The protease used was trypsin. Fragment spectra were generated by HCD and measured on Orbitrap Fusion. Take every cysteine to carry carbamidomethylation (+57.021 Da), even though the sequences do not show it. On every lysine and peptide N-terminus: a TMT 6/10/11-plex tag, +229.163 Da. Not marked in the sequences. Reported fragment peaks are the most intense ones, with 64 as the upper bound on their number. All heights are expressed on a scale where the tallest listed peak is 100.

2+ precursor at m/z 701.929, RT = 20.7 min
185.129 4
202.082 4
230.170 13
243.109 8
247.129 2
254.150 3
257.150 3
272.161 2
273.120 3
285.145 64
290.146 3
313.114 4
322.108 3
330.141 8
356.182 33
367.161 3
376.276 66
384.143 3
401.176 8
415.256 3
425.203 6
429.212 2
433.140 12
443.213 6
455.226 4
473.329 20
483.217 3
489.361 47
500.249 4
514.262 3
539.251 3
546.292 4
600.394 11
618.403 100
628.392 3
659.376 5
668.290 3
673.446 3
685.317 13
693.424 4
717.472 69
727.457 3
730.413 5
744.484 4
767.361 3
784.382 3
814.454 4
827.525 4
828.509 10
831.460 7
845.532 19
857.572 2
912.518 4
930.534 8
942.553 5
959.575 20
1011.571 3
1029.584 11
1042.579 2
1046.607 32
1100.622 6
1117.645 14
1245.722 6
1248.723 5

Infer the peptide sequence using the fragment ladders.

Precursor m/z 701.929, charge 2+, neutral mass 1401.843 Da.

y ions in order from the C-terminus, measured from water plus a proton (19.018):
y1 376.276: +357.258 = K(+229.16)
y2 473.329: +97.053 = P
y4 673.446: +200.117 = a mass that would fit L/I + S, or T + V
y5 744.484: +71.038 = A
y6 857.572: +113.088 = L/I
Taking the last y ion from MH+ leaves 545.28 = a mass that would fit C(+57.02) + R, after taking off the terminal +229.16

b series | from N-terminus | start H+ (1.007):
b2 415.256: +414.249 = a mass that would fit A + N, or G + Q, after taking off the terminal +229.16
b3 546.292: +131.036 = M
b4 659.376: +113.084 = L/I
b5 730.413: +71.037 = A
b6 831.460: +101.047 = T
b7 930.534: +99.074 = V
Remaining mass between the last b ion and MH+ - H2O: 454.31 = a mass that would fit K(+229.16) + P

These singly charged ions give only part of the sequence: (414.249 Da)MLATVPK. Leu and Ile weigh the same, so both are written L.

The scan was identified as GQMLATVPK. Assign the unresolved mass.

414.249: (tmt)-GQ, 414.243 by calculation
Peptide mass: 1401.842 Da (calculated).

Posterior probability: 0.99
Peaks accounted for:
230.170: whole tag
376.276: y1
415.256: b2
473.329: y2
546.292: b3
659.376: b4
673.446: y4
727.457: y5-17
730.413: b5
744.484: y5
831.460: b6
857.572: y6
912.518: b7-18
930.534: b7